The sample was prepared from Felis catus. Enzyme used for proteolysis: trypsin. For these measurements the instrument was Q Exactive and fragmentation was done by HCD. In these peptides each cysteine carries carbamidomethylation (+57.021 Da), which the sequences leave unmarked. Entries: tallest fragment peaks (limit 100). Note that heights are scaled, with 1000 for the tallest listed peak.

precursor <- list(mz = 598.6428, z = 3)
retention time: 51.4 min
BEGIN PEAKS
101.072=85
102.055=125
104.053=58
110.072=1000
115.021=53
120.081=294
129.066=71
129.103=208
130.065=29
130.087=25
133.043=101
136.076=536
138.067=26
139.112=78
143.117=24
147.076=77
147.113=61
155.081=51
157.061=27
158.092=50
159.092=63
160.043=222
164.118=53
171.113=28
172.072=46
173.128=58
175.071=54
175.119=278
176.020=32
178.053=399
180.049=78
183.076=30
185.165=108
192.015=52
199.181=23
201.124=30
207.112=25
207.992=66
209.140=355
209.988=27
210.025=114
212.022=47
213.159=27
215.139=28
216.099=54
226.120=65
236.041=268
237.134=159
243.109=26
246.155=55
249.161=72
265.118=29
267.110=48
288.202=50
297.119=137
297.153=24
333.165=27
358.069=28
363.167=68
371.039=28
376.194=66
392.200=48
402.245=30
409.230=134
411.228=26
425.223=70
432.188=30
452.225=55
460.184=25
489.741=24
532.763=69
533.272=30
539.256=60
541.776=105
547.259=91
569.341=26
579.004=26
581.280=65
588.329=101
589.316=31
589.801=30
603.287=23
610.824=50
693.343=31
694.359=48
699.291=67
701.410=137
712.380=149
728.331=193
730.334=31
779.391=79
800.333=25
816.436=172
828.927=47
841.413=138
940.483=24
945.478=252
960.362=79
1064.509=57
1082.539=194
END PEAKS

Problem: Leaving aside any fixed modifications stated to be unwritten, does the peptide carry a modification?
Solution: No, none to report.

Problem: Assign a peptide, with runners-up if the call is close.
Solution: HVNTFIHEDIWNIR (99%)

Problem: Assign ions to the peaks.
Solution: immonium E at 102.06, immonium H at 110.07, immonium F at 120.08, y1-NH3 at 158.09, immonium W at 159.09, y1 at 175.12, a2 at 209.14, int NT at 216.10, b2 at 237.13, int HE at 267.11, y2 at 288.20, b3-H2O at 333.17, int NTF at 363.17, y3 at 402.25, b7 2+ at 425.22, b4 at 452.23, b8 2+ at 489.74, y8-H2O 2+ at 532.76, y8 2+ at 541.78, b9 2+ at 547.26, b5-H2O at 581.28, y4 at 588.33, y9-H2O 2+ at 589.32, y9-NH3 2+ at 589.80, b6-H2O at 694.36, y5 at 701.41, b6 at 712.38, y12 2+ at 779.39, y6 at 816.44, y13 2+ at 828.93, y7 at 945.48, y8 at 1082.54

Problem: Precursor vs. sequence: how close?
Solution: Theory gives m/z 598.6409; the error is then +3.2 ppm.

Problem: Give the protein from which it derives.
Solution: Ribonuclease 4 (RNASE4, A0ABI7XWQ2), residues 67 to 80.

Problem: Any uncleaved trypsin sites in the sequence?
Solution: Missed cleavages: none.

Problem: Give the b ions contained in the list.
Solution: b2, b4, b6, b7, b8 and b9.